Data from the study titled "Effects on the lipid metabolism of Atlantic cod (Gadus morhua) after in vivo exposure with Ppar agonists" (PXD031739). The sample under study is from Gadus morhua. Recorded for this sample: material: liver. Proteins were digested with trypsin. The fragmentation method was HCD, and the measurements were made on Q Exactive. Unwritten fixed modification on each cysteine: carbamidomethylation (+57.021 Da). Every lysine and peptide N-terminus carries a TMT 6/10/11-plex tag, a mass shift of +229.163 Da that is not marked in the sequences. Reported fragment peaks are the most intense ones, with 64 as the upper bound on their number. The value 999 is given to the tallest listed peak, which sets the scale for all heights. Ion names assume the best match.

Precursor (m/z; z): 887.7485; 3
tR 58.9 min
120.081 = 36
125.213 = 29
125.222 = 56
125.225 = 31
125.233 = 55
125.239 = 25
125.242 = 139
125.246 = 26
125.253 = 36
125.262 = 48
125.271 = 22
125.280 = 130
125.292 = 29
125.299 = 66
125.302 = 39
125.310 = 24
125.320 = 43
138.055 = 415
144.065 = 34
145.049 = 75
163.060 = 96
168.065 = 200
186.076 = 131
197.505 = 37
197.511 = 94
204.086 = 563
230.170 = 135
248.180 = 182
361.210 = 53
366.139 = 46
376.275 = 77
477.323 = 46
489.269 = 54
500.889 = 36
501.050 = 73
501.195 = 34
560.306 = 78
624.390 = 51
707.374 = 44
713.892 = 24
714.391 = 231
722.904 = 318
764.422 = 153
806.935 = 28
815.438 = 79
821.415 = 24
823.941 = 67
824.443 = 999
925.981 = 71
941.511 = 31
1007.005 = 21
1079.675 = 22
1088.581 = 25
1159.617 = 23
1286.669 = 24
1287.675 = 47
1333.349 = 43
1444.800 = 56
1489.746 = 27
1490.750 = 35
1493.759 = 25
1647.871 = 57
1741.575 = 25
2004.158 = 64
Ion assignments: 376.275 = y1 +K, 477.323 = y2 +T, 624.390 = y3 +F, 361.210 = b1 +M, 489.269 = b2 +Q, 560.306 = b3 +A, 707.374 = b4 +F, 821.415 = b5 +N, 138.055 = HexNAc fragment oxonium, 144.065 = HexNAc fragment oxonium, 168.065 = HexNAc-2H2O oxonium, 186.076 = HexNAc-H2O oxonium, 204.086 = HexNAc oxonium, 366.139 = HexHexNAc oxonium, 722.904 = Y0 2+, 824.443 = Y1 2+, 925.981 = Y2 2+, 1007.005 = Y3 2+, 1444.800 = Y0, 1647.871 = Y1, 120.081 = imm F, 230.170 = cleaved tag
Peptide: MQAFN(HexNAc2Hex5)FTK
Estimated confidence: 90%
Other contenders: none close
Modifications: an N-glycan of composition HexNAc2Hex5 on N5 | Formula: C107[13C]8H183N15[15N]2O51S | Calculated mass: 2660.2179 Da | Mass error: +2.2 ppm | Matched intensity: 59% | Bonds covered: 7 of 7 | Protein: Lysosome-associated membrane glycoprotein 2-like luminal domain-containing protein (cd68, A0A8C5CIY5) | Neutral mass: 2660.224 Da | Stretches of unproven order: none